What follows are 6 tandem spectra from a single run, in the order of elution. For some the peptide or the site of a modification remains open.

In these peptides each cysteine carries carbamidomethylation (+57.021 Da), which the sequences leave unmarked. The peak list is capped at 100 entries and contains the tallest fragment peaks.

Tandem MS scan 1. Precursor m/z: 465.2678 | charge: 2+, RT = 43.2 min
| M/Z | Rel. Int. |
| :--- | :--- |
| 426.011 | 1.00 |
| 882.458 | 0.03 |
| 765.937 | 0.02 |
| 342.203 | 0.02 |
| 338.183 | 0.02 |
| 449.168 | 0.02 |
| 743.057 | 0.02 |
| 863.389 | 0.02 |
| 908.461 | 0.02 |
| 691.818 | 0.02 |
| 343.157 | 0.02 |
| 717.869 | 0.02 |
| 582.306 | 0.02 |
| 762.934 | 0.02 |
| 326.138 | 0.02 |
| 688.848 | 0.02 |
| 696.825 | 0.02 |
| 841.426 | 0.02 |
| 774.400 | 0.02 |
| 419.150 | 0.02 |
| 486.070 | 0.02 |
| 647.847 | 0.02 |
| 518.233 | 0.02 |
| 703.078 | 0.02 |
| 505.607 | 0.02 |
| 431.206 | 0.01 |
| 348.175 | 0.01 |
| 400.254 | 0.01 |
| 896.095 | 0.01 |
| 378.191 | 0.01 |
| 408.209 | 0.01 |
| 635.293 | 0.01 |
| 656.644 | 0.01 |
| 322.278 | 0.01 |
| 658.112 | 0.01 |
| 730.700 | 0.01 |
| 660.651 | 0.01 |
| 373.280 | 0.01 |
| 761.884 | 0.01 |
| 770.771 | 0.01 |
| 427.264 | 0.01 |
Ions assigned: nothing assigned
Peptide matches: not identified
Observed mass: 928.521 Da

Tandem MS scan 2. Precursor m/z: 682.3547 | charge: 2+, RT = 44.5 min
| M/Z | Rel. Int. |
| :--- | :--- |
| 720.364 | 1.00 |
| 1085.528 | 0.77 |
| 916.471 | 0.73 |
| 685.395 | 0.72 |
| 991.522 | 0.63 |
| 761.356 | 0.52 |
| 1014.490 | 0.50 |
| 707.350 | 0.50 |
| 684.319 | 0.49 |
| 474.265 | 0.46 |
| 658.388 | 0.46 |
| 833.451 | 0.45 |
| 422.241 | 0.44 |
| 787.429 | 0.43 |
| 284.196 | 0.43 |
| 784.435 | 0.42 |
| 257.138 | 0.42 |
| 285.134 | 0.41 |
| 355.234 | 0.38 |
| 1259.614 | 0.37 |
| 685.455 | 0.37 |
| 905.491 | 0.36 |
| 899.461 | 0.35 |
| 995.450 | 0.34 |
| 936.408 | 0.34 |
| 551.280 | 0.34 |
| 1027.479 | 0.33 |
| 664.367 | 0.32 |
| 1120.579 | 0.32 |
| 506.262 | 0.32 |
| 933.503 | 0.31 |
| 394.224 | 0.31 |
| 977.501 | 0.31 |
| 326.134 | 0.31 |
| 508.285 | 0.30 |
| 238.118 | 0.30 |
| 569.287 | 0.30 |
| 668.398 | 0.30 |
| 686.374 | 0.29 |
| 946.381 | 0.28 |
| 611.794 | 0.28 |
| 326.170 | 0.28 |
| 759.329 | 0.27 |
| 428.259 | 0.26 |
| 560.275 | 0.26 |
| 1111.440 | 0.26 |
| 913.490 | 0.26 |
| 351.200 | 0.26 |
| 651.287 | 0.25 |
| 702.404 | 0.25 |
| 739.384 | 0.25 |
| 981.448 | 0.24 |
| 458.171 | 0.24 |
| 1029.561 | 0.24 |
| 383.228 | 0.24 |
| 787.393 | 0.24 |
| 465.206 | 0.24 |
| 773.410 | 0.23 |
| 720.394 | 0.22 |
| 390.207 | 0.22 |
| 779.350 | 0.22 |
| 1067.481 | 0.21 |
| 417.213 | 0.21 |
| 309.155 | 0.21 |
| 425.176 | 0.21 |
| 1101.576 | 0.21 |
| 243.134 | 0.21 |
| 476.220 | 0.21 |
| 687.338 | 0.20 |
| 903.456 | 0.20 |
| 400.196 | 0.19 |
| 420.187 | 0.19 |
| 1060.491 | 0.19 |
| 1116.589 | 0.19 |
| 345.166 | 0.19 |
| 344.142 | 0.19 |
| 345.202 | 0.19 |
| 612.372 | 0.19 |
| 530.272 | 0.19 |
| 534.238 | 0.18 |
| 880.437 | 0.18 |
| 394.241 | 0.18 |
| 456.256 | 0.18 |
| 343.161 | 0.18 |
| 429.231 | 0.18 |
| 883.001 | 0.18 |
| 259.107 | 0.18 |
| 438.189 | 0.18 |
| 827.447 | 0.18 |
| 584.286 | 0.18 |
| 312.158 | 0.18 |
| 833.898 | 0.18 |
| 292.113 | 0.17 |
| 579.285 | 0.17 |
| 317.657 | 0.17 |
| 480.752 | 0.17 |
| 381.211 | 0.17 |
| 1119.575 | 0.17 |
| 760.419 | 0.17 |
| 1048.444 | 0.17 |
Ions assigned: 508.285 -> y4; 720.364 -> y6; 833.451 -> y7; 991.522 -> y9; 1119.575 -> y10; 1101.576 -> y10-H2O; 551.280 -> y10-H2O²⁺
Peptide matches:
1) IMQSALPDSVFR (0.75)
Observed mass: 1362.695 Da

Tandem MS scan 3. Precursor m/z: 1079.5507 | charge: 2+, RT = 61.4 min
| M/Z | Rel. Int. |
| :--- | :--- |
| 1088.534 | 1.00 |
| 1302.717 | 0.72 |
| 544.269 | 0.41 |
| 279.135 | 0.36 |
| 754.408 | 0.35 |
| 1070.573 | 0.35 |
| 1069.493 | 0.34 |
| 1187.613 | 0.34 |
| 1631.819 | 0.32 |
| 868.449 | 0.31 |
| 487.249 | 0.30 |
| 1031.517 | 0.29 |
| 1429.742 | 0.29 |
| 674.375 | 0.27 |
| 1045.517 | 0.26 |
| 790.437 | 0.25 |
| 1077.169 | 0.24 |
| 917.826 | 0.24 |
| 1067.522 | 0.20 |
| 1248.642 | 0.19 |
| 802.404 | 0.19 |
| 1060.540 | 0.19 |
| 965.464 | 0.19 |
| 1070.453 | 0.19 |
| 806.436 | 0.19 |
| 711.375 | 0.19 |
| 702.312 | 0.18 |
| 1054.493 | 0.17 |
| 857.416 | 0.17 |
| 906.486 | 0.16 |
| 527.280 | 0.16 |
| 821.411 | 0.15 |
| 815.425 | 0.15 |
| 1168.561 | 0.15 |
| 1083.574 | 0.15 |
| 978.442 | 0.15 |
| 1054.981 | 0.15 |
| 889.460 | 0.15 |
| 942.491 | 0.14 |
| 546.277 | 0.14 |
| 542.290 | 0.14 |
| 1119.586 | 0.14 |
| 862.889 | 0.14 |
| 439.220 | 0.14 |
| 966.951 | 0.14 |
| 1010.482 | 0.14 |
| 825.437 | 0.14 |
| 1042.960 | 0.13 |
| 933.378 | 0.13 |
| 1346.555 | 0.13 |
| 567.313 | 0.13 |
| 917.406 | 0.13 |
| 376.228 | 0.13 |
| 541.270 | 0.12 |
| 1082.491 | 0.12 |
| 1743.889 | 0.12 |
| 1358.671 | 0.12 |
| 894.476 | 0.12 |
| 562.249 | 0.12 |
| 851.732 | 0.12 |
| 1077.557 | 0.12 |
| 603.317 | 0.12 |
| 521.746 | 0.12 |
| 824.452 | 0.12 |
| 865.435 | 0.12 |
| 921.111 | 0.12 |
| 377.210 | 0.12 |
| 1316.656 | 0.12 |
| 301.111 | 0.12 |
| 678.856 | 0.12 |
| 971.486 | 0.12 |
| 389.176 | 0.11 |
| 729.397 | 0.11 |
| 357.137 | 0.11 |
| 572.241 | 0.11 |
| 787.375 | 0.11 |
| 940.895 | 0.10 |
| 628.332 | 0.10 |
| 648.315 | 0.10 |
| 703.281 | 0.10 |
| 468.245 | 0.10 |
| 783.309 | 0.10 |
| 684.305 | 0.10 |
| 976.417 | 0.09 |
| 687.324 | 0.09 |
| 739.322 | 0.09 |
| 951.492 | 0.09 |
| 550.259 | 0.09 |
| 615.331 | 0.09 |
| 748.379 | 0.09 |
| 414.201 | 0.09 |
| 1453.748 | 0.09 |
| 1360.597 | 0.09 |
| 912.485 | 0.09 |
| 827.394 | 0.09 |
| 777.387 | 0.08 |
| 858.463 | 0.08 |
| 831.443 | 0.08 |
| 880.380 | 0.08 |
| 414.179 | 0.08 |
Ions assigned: 487.249 -> y5; 544.269 -> y6; 754.408 -> y8; 868.449 -> y9; 1031.517 -> y10; 1088.534 -> y11; 1187.613 -> y12; 1316.656 -> y13; 1429.742 -> y14; 1631.819 -> y16; 301.111 -> b3; 414.201 -> b4; 527.280 -> b5; 628.332 -> b6; 971.486 -> b9; 1070.573 -> b10; 711.375 -> b7-H2O; 824.452 -> b8-H2O; 825.437 -> b8-NH3
Peptide matches:
1) DNAIITTLEVGYNPIGPDGAK (0.99)
Observed mass: 2157.087 Da

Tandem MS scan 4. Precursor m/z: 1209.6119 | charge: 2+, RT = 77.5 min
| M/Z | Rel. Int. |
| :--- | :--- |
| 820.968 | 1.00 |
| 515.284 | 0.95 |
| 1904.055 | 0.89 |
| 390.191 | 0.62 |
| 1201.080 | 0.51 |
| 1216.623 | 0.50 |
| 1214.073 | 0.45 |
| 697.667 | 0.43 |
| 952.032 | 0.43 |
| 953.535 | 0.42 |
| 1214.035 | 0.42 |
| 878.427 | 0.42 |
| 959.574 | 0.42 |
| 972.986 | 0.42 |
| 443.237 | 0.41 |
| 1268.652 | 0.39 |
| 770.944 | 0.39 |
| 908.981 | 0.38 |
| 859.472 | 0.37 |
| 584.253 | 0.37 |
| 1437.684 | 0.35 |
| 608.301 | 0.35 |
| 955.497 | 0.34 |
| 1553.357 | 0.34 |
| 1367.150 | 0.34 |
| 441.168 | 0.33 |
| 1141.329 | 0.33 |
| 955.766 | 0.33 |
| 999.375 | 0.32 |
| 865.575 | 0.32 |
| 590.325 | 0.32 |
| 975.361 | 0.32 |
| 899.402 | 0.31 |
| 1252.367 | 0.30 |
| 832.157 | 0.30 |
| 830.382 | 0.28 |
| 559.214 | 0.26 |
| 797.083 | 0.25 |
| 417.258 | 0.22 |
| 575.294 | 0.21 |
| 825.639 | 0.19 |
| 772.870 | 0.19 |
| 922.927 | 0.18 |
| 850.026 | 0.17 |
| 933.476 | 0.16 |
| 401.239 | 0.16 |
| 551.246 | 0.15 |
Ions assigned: nothing assigned
Peptide matches: no peptide assigned
Observed mass: 2417.209 Da

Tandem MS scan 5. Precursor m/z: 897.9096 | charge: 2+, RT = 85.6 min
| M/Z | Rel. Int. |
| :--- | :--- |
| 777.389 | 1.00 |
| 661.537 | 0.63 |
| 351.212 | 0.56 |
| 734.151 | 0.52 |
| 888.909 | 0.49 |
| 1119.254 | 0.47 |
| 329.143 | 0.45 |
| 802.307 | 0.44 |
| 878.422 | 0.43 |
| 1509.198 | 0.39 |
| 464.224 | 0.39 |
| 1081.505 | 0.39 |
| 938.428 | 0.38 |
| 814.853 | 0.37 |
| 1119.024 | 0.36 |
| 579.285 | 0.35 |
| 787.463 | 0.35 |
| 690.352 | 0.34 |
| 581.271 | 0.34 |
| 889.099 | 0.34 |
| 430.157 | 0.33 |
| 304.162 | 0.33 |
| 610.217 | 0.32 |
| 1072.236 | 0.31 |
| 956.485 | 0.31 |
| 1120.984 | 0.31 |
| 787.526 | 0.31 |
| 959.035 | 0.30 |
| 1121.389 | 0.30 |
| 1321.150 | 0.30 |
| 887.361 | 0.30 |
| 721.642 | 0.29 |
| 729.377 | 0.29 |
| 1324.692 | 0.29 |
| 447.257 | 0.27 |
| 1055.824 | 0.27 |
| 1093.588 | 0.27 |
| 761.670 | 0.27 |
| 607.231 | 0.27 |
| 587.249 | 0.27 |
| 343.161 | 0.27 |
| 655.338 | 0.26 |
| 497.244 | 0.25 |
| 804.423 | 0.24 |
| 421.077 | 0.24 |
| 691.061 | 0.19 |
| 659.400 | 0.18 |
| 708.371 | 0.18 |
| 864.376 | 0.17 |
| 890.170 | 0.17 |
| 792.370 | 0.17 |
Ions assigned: nothing assigned
Peptide matches: none found
Observed mass: 1793.805 Da

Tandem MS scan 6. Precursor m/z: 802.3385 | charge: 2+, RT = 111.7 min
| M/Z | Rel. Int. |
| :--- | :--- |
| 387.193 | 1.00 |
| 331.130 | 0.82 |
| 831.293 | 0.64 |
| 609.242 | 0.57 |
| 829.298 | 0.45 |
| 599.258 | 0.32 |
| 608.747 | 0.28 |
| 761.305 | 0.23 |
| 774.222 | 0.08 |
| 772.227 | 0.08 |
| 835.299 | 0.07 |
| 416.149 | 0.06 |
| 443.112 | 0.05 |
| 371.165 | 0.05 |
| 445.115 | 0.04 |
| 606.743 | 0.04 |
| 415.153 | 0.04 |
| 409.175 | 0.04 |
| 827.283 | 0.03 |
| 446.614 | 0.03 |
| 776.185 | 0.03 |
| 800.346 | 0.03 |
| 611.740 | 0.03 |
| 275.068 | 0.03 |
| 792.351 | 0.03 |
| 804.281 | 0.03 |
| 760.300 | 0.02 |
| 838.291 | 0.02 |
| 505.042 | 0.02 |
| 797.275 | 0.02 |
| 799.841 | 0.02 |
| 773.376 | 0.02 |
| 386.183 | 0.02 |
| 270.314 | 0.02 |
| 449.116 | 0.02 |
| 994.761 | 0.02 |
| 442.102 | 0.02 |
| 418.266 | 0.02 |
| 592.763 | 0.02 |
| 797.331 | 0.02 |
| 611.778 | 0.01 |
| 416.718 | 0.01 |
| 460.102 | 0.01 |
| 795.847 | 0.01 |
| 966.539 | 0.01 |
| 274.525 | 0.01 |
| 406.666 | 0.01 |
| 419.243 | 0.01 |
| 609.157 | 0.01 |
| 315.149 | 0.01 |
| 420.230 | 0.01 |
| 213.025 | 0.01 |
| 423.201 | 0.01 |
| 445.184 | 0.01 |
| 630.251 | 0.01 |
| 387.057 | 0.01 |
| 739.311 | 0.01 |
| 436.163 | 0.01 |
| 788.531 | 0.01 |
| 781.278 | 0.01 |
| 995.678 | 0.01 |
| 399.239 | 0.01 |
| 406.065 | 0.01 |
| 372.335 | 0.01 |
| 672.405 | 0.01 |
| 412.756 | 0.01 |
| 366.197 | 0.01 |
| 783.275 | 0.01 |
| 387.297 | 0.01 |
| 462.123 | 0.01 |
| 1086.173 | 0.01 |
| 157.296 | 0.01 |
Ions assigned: nothing assigned
Peptide matches: unidentified
Observed mass: 1602.662 Da

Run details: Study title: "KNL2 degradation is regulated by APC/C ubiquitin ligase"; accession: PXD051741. The sample derives from Arabidopsis thaliana. Sample details: extract: IgG bead affinity purification, in-gel tryptic digest. Protein digestion was performed with trypsin. Measured on maXis.